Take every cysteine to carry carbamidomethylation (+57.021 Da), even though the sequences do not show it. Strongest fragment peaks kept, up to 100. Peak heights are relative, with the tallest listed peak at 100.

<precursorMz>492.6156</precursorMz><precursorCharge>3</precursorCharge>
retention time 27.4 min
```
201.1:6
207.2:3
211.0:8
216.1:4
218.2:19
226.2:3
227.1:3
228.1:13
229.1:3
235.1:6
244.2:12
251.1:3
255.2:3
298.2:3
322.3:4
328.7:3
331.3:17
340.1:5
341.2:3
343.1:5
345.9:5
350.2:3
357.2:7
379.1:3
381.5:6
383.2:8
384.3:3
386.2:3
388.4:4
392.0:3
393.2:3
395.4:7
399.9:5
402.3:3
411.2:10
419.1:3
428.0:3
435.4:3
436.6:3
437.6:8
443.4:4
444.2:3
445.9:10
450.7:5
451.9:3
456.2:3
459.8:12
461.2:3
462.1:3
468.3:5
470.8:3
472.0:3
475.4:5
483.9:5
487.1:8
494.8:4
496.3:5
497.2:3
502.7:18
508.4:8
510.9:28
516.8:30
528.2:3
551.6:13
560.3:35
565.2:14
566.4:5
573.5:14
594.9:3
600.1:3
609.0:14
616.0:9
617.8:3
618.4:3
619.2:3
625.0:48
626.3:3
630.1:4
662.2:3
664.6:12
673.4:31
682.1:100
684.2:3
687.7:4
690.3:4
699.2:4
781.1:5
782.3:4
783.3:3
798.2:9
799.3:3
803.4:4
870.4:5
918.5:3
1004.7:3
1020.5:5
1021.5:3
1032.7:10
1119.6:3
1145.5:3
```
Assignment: INEVAERVPHLAK
Posterior probability: 99%
Chemical formula: C65H110N20O19
Cleavages seen: 9 of 12
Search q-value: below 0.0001
Protein match: Dihydroxy-acid dehydratase (ilvD, P51785)
Taxon: Bacillus subtilis
Precursor neutral mass: 1474.825 Da
Ion assignments:
682.1 → y12^2+
625.0 → y11^2+
560.3 → y10^2+
510.9 → y9^2+
218.2 → y2
331.3 → y3
565.2 → y5
573.5 → b10^2+
551.6 → y10-18^2+
228.1 → b2
664.6 → y6
411.2 → y7^2+ or y11-18^3+
616.0 → y11-18^2+
211.0 → b2-17
357.2 → b3
468.3 → y4
566.4 → y5 M+1
1145.5 → b10
1119.6 → y10

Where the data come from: The sample was prepared from Bacillus subtilis subsp. subtilis NCIB 3610 = ATCC 6051 = DSM 10. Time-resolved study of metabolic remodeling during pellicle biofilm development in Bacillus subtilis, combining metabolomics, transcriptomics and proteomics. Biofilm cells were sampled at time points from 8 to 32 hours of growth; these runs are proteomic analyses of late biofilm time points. Digested with trypsin. The experiment used HCD for fragmentation. MS2 resolution: low (0.5 m/z tolerance).